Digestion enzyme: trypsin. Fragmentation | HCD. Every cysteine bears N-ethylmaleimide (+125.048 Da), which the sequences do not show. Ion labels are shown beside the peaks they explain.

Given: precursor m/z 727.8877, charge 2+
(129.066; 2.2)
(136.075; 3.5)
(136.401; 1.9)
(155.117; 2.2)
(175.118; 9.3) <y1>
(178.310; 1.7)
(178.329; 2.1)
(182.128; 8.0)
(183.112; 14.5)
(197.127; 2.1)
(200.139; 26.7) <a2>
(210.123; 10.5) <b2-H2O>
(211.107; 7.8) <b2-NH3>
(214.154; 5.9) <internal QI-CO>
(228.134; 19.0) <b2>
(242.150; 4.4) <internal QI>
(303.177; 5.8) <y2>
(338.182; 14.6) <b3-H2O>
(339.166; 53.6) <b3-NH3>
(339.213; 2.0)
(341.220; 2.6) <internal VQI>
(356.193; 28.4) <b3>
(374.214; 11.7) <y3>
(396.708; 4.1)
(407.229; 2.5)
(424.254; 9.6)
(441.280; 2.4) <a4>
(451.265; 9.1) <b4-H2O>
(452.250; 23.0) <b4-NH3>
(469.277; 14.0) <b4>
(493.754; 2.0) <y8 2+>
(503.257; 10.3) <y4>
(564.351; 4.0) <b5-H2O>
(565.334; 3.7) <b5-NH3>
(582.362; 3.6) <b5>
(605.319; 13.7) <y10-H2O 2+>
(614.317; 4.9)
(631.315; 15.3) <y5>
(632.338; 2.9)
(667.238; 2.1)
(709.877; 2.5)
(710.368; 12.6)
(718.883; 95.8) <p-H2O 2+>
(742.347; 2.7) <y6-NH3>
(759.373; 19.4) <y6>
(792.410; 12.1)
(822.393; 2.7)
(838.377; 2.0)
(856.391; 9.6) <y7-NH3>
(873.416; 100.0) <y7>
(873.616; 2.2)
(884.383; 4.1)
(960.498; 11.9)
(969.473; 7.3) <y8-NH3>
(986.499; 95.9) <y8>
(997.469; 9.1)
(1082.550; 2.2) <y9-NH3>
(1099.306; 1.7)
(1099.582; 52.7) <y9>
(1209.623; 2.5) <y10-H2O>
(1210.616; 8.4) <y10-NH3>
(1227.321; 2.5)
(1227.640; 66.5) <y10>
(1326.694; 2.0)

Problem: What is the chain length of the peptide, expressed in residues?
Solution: Peptide length = 12 residues.

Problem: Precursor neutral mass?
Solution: 1453.761 Da, the result of (m/z minus 1.00728) times 2.

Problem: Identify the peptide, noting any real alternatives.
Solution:
1. QVQIINQQEAQR	0.99

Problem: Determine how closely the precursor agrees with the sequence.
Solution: Error -2.0 ppm vs. calculated m/z 727.8891.

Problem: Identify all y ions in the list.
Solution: y1, y2, y3, y4, y5, y6, y7, y8, y9 and y10.

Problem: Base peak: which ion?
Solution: The ion at m/z 873.416 is y7, corresponding to the last 7 residues (NQQEAQR), charge 1+.